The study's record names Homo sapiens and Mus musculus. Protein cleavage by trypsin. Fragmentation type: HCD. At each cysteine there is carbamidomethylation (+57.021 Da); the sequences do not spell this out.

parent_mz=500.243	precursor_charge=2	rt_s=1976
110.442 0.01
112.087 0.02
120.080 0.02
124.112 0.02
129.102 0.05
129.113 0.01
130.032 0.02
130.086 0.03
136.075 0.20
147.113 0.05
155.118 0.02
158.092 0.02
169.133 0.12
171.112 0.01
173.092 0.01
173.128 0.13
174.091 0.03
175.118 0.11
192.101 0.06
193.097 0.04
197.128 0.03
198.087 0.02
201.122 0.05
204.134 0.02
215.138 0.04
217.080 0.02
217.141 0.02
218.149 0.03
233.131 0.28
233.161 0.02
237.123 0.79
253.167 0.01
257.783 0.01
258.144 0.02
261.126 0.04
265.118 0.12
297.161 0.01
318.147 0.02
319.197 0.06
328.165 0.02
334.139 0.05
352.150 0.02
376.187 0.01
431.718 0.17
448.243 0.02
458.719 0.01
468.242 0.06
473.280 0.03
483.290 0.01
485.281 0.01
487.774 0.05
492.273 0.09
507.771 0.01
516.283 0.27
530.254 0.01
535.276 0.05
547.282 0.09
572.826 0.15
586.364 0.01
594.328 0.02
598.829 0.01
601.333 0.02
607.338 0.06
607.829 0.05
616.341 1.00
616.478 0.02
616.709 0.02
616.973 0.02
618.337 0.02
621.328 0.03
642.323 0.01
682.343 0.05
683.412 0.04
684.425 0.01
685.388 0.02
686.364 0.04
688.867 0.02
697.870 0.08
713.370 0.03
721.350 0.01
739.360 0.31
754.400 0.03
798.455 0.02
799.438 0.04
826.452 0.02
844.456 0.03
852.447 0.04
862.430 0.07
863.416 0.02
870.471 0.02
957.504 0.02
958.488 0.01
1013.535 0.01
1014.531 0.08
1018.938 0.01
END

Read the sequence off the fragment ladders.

The neutral mass is 998.471 Da for the 2+ precursor at m/z 500.243.

y ladder (C-terminus first), start = water + proton (19.018):
y1 147.113: +128.095 = K
y2 218.149: +71.036 = A
y3 319.197: +101.048 = T
y4 448.243: +129.046 = E
y5 535.276: +87.033 = S
y6 682.343: +147.067 = F
y7 739.360: +57.017 = G
y8 852.447: +113.087 = L/I
Last y ion to whole peptide (MH+): 147.03 = M(+15.99)

In the b series, reading runs from the N-terminus and begins at a proton (1.007):
b2 261.126: +260.119 = perhaps L/I + M(+15.99), or P + Y (order unknown)
b3 318.147: +57.021 = G

We match the spectrum to M(+15.99)IGFSETAK, calculated mass 998.474 Da. These steps cannot tell L from I.

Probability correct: 99%
Peak assignments:
147.11,y_1
218.15,y_2
319.20,y_3
448.24,y_4
535.28,y_5
682.34,y_6
739.36,y_7
852.45,y_8
261.13,b_2
318.15,b_3
129.10,y_1-H2O
130.09,y_1-NH3
201.12,y_2-NH3
721.35,y_7-H2O
197.13,b_2-CH4SO
233.13,a_2
468.24,precursor-CH4SO^2
120.08,immonium F